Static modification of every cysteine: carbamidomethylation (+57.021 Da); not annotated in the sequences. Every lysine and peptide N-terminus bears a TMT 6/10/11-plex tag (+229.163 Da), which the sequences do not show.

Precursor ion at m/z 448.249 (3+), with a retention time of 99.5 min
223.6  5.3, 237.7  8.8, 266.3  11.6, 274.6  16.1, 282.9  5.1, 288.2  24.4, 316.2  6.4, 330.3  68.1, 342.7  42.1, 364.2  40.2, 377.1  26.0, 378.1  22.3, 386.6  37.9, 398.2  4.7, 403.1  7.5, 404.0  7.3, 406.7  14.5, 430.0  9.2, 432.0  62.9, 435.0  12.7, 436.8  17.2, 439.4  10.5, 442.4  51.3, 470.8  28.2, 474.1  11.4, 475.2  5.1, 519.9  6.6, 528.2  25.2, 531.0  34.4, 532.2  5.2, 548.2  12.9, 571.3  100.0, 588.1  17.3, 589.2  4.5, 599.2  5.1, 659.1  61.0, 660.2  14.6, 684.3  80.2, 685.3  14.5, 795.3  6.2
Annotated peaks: 288.2 (y2 +LR) | 684.3 (y5 +MHQ) | 342.7 (y5++) | 406.7 (y6++ +Q) | 435.0 (y7++ +G) | 474.1 (b2 +LM) | 237.7 (b2++) | 531.0 (b3 +G) | 659.1 (b4 +Q) | 330.3 (b4++) | 528.2 (b7++ +MHQ) | 795.3 (y6-NH3) | 386.6 (b5-H2O++) | 442.4 (prec-H2O+++) | 660.2 (b4 iso1) | 685.3 (y5 iso1)
Candidate peptides: {"LMGQMHQLR": "90%"}
PTMs: only the fixed ones
Formula: C54[13C]4H100N17[15N]O14S2
Backbone bonds with an ion: 4 of 8
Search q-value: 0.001
Neutral mass: 1341.725 Da
Order not fixed by the main ion series: L1-M2, M5-Q7, L8-R9

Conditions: Species in the dataset: Homo sapiens and Mus musculus. Sample details: material: hippocampus; tmt channels: Ubqln2 knockout and wild type littermates mixed; method: TMT10-plex SPS-MS3, Orbitrap Fusion; fraction: 11. Enzyme: trypsin. Fragmentation used: CID. Fragment m/z values are accurate only to about 0.5.